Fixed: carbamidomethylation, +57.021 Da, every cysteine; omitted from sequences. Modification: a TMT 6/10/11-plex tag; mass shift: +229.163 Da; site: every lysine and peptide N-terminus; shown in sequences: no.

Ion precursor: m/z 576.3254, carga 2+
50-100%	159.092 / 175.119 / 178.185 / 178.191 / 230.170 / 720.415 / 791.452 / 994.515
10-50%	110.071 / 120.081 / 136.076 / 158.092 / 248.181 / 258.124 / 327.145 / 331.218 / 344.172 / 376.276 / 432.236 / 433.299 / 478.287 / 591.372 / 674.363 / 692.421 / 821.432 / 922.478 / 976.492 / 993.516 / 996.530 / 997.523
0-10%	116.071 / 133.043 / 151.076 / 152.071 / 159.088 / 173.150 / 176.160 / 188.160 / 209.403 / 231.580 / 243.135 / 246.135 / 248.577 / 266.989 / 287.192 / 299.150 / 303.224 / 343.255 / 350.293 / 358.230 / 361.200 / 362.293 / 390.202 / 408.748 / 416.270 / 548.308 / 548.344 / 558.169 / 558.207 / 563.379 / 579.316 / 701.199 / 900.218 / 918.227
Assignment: TFLEAWR
Certainty: very strong
Modified residues: only the fixed ones; Calculated mass: 1150.6338 Da; Cleavages seen: 6 of 6; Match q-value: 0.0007; Organism: Homo sapiens
Identified fragments: y(1) = 175.12, y(2) = 361.20, y(3) = 432.24, y(5) = 674.36, y(6) = 821.43, b(1) = 331.22, b(2) = 478.29, b(3) = 591.37, b(4) = 720.42, b(5) = 791.45, y(1)-NH3 = 158.09, y(2)-NH3 = 344.17, a(1) = 303.22, a(3) = 563.38, a(4) = 692.42, internal LE = 243.14, internal AW = 258.12, internal FLE = 390.20, imm F = 120.08, imm W = 159.09, tag ion = 230.17

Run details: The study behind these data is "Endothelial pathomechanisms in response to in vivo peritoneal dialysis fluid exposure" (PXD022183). The sample was prepared from Homo sapiens. Proteins were subjected to digestion with trypsin. Spectra were acquired by HCD fragmentation; the instrument was Q Exactive.